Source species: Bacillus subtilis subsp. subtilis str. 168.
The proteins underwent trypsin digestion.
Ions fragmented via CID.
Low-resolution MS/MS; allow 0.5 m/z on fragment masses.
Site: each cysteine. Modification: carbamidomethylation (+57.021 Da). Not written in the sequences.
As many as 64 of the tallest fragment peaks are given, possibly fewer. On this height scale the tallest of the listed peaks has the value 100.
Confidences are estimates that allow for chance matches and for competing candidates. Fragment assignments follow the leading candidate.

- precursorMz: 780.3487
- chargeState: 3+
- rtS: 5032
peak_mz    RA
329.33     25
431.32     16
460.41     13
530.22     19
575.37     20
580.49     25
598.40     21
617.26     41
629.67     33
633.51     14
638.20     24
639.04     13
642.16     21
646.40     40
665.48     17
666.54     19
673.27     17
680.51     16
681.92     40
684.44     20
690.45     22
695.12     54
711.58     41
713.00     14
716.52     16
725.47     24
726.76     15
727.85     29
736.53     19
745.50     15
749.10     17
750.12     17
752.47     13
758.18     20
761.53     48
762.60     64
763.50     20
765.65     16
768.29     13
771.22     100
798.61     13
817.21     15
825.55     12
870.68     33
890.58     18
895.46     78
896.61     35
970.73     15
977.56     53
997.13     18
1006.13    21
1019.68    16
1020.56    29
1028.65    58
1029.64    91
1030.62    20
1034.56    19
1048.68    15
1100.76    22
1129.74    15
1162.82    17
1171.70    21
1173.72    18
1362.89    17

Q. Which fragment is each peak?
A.
mz,ion
329.33,y3
460.41,y4
575.37,y5
580.49,y11-H2O^2 or b6-H2O
598.40,b6
617.26,b12^2
646.40,y12^2
681.92,b13^2
690.45,y6
711.58,b7
716.52,b14-H2O^2
725.47,b14^2
727.85,y13^2
761.53,y7
762.60,y14-H2O^2
771.22,y14^2
798.61,b8
825.55,b16^2
890.58,y8
977.56,y9
997.13,b19-H2O^2
1006.13,b19^2
1034.56,b20^2
1048.68,b10
1162.82,b11
1362.89,b13

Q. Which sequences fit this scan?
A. IPVCGAISSYNAESEADDMGPR
Estimated probability: 0.99

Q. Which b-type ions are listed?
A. b6, b7, b8, b10, b11, b12, b13, b14, b16, b19 and b20.

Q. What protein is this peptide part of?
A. Putative NADP-dependent oxidoreductase YfmJ (yfmJ, O34812), residues 241 to 262.